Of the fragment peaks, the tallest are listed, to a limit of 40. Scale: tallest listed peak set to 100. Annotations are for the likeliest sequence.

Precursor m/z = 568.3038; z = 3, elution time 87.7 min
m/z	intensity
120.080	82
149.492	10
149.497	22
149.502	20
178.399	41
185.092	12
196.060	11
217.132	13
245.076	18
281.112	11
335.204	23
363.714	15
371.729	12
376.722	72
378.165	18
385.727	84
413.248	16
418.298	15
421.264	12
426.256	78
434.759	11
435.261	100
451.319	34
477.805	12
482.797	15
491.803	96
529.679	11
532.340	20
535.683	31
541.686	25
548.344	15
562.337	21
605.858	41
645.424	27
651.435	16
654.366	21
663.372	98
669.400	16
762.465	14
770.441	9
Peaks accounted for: b5(2+) (435.261), b9(2+) (663.372), b6(2+) (491.803), b4(2+) (385.727), imm(F) (120.080), b5-18(2+) (426.256), b4-18(2+) (376.722), b8(2+) (605.858), b3(2+) (335.204), b9-18(2+) (654.366), b2 (532.340), y3 (378.165), b3 (669.400), b6-18(2+) (482.797), b7(2+) (548.344), b1 (418.298), y2 (281.112), b4 (770.441)
Top candidate: [+304.2071]-INHTVILDDPFD
Confidence: 99%
Lower-ranked matches: nothing close
Modified residues: a TMTpro tag on the N-terminus | Elemental formula: C71[13C]7H120N16[15N]2O24 | Error: -0.2 ppm | Share of listed intensity explained: 67% | Backbone bonds with an ion: 10 of 11 | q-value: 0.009 | Source protein: Peptidyl-prolyl cis-trans isomerase-like 4 (PPIL4, Q8WUA2) | Measured neutral mass: 1701.890 Da | Cleavage: one end was not made by the enzyme

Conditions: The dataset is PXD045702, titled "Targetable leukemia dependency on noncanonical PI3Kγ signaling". The sample comes from Homo sapiens. The sample: extract: phosphopeptide enrichment (Fe-NTA). Proteins were proteolysed with trypsin. The instrument was Orbitrap Fusion Lumos, and the fragmentation method was HCD.